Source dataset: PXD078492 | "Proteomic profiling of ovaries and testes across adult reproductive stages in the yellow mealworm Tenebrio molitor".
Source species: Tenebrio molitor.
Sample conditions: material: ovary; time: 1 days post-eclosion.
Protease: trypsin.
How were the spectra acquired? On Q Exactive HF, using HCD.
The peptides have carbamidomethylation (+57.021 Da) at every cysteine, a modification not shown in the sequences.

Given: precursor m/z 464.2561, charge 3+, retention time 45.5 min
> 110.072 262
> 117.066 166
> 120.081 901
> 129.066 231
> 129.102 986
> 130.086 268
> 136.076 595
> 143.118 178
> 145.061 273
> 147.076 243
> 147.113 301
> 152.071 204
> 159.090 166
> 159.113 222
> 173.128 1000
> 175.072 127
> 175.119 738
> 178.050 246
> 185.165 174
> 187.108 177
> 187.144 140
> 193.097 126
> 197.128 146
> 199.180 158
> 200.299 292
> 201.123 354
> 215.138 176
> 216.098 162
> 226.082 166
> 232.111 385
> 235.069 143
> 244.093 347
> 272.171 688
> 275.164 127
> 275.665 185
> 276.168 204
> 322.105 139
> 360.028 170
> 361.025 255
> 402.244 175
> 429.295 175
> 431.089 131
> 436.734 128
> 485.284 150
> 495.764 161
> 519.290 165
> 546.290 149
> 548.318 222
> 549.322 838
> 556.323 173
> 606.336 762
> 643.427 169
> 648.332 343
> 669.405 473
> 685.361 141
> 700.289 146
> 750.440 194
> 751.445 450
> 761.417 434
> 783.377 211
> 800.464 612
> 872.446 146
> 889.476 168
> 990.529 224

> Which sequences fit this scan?
1. VSLTTQLEDTKR, probability 99%

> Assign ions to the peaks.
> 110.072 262 [none]
> 117.066 166 [none]
> 120.081 901 [none]
> 129.066 231 [none]
> 129.102 986 [none]
> 130.086 268 [none]
> 136.076 595 [none]
> 143.118 178 [none]
> 145.061 273 [none]
> 147.076 243 [none]
> 147.113 301 [none]
> 152.071 204 [none]
> 159.090 166 [none]
> 159.113 222 [a2]
> 173.128 1000 [none]
> 175.072 127 [none]
> 175.119 738 [y1]
> 178.050 246 [none]
> 185.165 174 [none]
> 187.108 177 [b2]
> 187.144 140 [none]
> 193.097 126 [none]
> 197.128 146 [none]
> 199.180 158 [none]
> 200.299 292 [none]
> 201.123 354 [none]
> 215.138 176 [none]
> 216.098 162 [none]
> 226.082 166 [none]
> 232.111 385 [none]
> 235.069 143 [none]
> 244.093 347 [none]
> 272.171 688 [none]
> 275.164 127 [none]
> 275.665 185 [none]
> 276.168 204 [none]
> 322.105 139 [none]
> 360.028 170 [none]
> 361.025 255 [none]
> 402.244 175 [none]
> 429.295 175 [none]
> 431.089 131 [none]
> 436.734 128 [none]
> 485.284 150 [none]
> 495.764 161 [y8(2+)]
> 519.290 165 [y4]
> 546.290 149 [y9(2+)]
> 548.318 222 [none]
> 549.322 838 [none]
> 556.323 173 [none]
> 606.336 762 [none]
> 643.427 169 [none]
> 648.332 343 [y5]
> 669.405 473 [none]
> 685.361 141 [none]
> 700.289 146 [none]
> 750.440 194 [none]
> 751.445 450 [none]
> 761.417 434 [y6]
> 783.377 211 [none]
> 800.464 612 [none]
> 872.446 146 [y7-NH3]
> 889.476 168 [y7]
> 990.529 224 [y8]

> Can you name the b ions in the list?
b2.

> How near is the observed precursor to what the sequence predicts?
Using the theoretical m/z of 464.2561, one obtains an error of +0.1 ppm.

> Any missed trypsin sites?
Uncut after K11; total 1.